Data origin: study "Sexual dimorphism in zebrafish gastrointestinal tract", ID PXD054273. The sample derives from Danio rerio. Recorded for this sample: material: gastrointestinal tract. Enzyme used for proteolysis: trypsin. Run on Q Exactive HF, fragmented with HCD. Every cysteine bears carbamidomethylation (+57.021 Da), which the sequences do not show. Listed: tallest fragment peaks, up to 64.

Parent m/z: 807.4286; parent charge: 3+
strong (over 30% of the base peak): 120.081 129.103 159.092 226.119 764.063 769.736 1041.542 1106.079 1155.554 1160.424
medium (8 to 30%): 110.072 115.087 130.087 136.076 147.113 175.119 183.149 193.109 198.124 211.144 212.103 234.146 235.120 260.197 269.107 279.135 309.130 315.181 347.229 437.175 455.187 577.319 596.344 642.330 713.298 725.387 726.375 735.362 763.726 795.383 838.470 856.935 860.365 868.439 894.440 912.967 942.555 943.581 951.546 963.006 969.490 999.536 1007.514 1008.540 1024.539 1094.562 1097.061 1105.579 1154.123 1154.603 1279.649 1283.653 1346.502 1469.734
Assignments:
- 769.736: y20^3
- 1155.554: y10
- 129.103: y1-H2O
- 1041.542: y18^2
- 159.092: Imm-W
- 1106.079: y19^2+i
- 147.113: y1
- 838.470: b8
- 1097.061: y19-NH3^2
- 1283.653: y11
- 234.146: y2
- 1105.579: y19^2
- 183.149: a2
- 642.330: y11^2
- 136.076: Imm-Y
- 1469.734: y12
- 969.490: y8
- 596.344: b6
- 951.546: b9
- 211.144: b2
- 347.229: y3
- 912.967: y15^2
- 868.439: y7
- 130.087: y1-NH3
- 577.319: y5
- 726.375: y12-H2O^2
- 735.362: y12^2
Plausible peptides:
1. IPQGTVLEIWKGETYQTELSK, probability 0.99
PTMs: none
Chemical formula: C110H174N26O35
Matched intensity: 54%
Bonds covered: 14 of 20
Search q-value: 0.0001
Source protein: Beta-hexosaminidase (hexa, Q567F4)
Taxon: Danio rerio